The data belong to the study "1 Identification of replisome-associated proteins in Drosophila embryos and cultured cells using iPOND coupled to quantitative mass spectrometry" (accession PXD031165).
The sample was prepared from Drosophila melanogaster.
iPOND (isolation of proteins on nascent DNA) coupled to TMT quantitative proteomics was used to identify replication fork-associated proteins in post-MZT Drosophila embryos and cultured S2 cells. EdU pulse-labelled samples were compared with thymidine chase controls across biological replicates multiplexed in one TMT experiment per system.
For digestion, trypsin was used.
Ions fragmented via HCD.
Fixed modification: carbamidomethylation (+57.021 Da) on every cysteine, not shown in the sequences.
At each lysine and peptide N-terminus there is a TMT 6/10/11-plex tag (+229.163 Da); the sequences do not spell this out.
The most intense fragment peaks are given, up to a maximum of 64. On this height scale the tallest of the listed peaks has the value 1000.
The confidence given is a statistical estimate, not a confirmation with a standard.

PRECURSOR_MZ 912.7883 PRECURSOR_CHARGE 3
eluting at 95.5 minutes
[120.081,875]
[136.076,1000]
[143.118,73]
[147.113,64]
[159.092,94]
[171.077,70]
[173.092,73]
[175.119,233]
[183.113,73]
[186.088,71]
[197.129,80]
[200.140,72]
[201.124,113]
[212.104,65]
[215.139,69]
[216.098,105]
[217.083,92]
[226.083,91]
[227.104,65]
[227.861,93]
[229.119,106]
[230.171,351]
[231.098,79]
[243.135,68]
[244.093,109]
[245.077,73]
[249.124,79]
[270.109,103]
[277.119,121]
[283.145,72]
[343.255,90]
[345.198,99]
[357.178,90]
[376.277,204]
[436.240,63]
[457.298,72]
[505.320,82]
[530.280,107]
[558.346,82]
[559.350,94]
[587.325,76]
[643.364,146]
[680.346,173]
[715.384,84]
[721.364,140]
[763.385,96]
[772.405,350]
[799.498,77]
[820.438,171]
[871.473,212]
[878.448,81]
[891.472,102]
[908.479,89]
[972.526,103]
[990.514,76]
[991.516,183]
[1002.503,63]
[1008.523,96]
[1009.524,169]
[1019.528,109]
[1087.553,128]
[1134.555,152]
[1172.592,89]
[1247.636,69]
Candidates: {"DGQIEVTDTATELDQAVAQAFER": 0.99}
Molecular formula: C113[13C]4H187N30[15N]O44
Precursor mass error: -0.8 ppm
Explained intensity: 40%
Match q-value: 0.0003
Precursor neutral mass: 2735.343 Da
Residues the ladder does not order: G2-Q3, T9-E12, A18-E22
Fragment assignments:
120.081 → imm(F)
175.119 → y1
230.171 → tag ion
345.198 → b1
357.178 → internal-LDQ
530.280 → b3
643.364 → b4
721.364 → y6
772.405 → b5
820.438 → y7
871.473 → b6
891.472 → y8
972.526 → b7
1002.503 → y9-NH3
1019.528 → y9
1087.553 → b8
1134.555 → y10
1247.636 → y11